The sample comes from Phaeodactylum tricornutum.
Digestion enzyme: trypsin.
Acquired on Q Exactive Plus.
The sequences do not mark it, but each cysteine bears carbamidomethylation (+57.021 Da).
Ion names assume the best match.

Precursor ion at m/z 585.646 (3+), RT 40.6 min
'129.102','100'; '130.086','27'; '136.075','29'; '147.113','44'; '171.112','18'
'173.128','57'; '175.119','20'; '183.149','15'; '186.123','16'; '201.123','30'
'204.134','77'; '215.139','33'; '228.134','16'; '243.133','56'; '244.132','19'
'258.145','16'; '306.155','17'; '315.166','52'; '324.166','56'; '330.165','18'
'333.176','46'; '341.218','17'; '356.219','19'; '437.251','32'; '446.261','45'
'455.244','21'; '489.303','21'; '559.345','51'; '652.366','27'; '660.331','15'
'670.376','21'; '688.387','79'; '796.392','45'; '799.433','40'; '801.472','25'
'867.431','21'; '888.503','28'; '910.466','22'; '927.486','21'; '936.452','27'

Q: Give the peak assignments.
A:
m/z 147.113: y1 +K
m/z 204.134: y2 +G
m/z 333.176: y3 +E
m/z 446.261: y4 +L
m/z 559.345: y5 +L
m/z 688.387: y6 +E
m/z 801.472: y7 +L
m/z 888.503: y8 +S
m/z 324.166: b3 +VSH
m/z 437.251: b4 +I
m/z 796.392: b9
m/z 867.431: b10 +A
m/z 129.102: y1-H2O
m/z 130.086: y1-NH3
m/z 186.123: y2-H2O
m/z 315.166: y3-H2O
m/z 670.376: y6-H2O
m/z 306.155: b3-H2O
m/z 936.452: b11-H2O
m/z 173.128: IS-CO internal
m/z 201.123: IS internal
m/z 215.139: LE-CO internal
m/z 243.133: LE internal
m/z 330.165: SLE internal
m/z 356.219: LEL internal

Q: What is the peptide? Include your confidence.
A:
* VSHISTGGGASLELLEGK [confident]